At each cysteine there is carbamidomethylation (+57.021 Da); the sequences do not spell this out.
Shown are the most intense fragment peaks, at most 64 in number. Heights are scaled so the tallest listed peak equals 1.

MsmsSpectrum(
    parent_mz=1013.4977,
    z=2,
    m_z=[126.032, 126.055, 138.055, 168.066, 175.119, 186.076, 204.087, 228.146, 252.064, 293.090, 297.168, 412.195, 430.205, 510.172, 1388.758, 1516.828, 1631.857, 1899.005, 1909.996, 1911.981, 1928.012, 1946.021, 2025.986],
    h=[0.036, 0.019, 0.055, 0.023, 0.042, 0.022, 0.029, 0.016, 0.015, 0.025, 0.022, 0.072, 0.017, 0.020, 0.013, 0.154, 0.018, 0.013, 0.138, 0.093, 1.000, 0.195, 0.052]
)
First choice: RAS[+79.9663]DGAASLGAGIAQFNALR - fairly confident
Mods: phosphorylation on S3
Calculated mass: 2024.9793 Da
Mass error: +0.8 ppm
Intensity explained: 20%
Bonds covered: 5 of 19
Protein match: non-specific serine/threonine protein kinase (A0A913XQ92)
Location: 520-539
Protein's organism: Exaiptasia diaphana
Observed mass: 2024.981 Da
Order taken from the database: R1-A2, G5-A6, A7-L19
Assignments: y1 175.119; y14 1388.758; y16 1516.828; y17 1631.857; b2 228.146; b4 510.172; b3-H3PO4 297.168; b4-H3PO4 412.195; precursor 2025.986

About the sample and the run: The sample originates from Exaiptasia diaphana. Sample details: material: whole anemones; extract: TiO2 phosphopeptide enrichment after high pH fractionation. Proteolysis was carried out with trypsin. Note that fragments of known charge are reported as if singly charged.